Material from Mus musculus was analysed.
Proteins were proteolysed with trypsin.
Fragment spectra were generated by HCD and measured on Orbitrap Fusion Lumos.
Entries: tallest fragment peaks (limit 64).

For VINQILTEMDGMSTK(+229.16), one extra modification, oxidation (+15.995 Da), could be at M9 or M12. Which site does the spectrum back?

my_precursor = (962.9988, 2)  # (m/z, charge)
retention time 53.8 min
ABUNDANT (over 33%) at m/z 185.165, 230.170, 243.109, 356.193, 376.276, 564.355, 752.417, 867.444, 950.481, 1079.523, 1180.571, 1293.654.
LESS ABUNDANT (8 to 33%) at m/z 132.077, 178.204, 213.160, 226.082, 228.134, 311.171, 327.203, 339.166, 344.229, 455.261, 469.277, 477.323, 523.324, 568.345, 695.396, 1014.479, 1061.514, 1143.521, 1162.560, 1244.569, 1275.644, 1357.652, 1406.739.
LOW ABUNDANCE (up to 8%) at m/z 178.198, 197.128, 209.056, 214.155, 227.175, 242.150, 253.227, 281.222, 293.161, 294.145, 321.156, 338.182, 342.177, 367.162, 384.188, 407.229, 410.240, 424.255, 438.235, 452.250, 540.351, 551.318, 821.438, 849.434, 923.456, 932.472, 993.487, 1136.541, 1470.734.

Position of the modification: M9. Written out: VINQILTEM(+15.99)DGMSTK(+229.16). Placement on M9 fits y4 at 695.396, y5 at 752.417 and y6 at 867.444; placement on M12 does not.

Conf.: near certain
Peak annotations: a2 185.17, b2 213.16, int. QI-28 214.16, int. IL 227.18, int. IN 228.13, whole tag 230.17, int. QI 242.15, int. NQ 243.11, b3 327.20, int. INQ 356.19, y1 376.28, b4-17 438.24, b4 455.26, int. INQI 469.28, y2 477.32, a5 540.35, b5-17 551.32, y3 564.36, b5 568.35, y4 695.40, y5 752.42, y6-18 849.43, y6 867.44, y7-64 950.48, y7 1014.48, y8-64 1079.52, y8 1143.52, y9-64 1180.57, y9 1244.57, y10-64 1293.65, y10 1357.65, y11-64 1406.74, y11 1470.73